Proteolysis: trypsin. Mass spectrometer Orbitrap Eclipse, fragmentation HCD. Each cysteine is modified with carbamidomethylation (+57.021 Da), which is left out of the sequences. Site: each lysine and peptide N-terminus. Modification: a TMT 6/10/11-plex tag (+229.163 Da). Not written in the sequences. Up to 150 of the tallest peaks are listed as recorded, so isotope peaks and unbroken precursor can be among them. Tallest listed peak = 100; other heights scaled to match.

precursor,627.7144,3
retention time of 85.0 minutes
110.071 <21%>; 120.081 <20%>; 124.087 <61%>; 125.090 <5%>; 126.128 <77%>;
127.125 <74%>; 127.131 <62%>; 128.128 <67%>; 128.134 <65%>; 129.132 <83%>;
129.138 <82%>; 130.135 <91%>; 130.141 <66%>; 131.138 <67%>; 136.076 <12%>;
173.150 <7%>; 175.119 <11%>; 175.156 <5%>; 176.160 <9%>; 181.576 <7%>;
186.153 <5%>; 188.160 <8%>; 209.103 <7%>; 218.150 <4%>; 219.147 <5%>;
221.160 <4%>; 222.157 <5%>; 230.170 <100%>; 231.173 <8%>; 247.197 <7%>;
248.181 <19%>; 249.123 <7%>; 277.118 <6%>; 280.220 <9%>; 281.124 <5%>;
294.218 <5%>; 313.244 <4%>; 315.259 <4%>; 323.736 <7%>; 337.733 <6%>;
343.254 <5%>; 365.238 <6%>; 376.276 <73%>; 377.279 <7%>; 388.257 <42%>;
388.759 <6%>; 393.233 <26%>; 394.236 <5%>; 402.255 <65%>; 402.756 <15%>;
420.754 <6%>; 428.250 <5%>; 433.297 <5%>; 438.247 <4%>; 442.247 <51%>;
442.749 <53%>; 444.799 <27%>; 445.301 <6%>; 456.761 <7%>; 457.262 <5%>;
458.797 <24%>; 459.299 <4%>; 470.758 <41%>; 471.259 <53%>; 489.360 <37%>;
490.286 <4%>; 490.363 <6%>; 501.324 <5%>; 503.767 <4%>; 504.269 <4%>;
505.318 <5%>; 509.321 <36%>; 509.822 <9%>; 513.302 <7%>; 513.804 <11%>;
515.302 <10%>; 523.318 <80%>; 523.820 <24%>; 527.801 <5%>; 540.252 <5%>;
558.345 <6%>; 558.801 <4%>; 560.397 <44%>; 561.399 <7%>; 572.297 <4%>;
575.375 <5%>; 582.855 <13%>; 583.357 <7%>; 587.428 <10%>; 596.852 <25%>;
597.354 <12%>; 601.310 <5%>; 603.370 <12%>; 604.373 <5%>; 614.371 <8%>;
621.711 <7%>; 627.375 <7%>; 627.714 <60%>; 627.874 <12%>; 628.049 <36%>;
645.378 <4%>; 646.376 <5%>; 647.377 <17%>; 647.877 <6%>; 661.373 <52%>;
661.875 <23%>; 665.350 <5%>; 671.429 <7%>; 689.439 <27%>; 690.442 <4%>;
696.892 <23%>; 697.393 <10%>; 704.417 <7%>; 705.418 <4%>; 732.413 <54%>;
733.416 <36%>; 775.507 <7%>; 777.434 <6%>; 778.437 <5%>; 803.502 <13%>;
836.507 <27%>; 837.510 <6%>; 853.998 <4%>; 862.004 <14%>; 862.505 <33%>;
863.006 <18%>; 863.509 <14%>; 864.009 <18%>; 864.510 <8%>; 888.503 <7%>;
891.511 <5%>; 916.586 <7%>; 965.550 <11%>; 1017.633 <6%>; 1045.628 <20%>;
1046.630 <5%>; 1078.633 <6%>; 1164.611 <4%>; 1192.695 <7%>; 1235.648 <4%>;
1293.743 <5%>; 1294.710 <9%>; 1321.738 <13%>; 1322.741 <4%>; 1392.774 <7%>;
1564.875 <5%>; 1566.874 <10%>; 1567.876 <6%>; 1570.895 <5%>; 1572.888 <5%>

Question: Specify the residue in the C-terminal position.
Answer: K = lysine.

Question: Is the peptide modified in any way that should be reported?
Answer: No, none.

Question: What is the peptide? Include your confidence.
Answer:
#1 KSELEFEALK (confidence 99%)

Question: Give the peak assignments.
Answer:
120.081,imm(F)
126.128,tag reporter
127.125,tag reporter
127.131,tag reporter
128.128,tag reporter
128.134,tag reporter
129.132,tag reporter
129.138,tag reporter
130.135,tag reporter
130.141,tag reporter
131.138,tag reporter
230.170,tag ion
231.173,tag ion 13C
294.218,b1²⁺
337.733,b2²⁺
376.276,y1
377.279,y1 13C
402.255,b3²⁺
402.756,b3²⁺ 13C
458.797,b4²⁺
459.299,b4²⁺ 13C
489.360,y2
490.363,y2 13C
523.318,b5²⁺
523.820,b5²⁺ 13C
560.397,y3
561.399,y3 13C
587.428,b1
596.852,b6²⁺
597.354,b6²⁺ 13C
621.711,parent-H2O³⁺
627.714,parent³⁺
628.049,parent³⁺ 13C
661.373,b7²⁺
661.875,b7²⁺ 13C
671.429,y4-H2O
689.439,y4
690.442,y4 13C
696.892,b8²⁺
697.393,b8²⁺ 13C
775.507,a3
803.502,b3
836.507,y5
837.510,y5 13C
916.586,b4
965.550,y6
1017.633,a5
1045.628,b5
1046.630,b5 13C
1078.633,y7
1192.695,b6
1293.743,a7
1294.710,y9
1321.738,b7
1322.741,b7 13C
1392.774,b8

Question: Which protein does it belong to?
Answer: WD repeat-containing protein 44 (Wdr44, Q6NVE8), residues 263 to 272.

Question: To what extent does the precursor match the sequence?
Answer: The m/z calculates to 627.7149, so the error is -0.7 ppm.

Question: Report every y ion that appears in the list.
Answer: y1, y2, y3, y4, y5, y6, y7 and y9.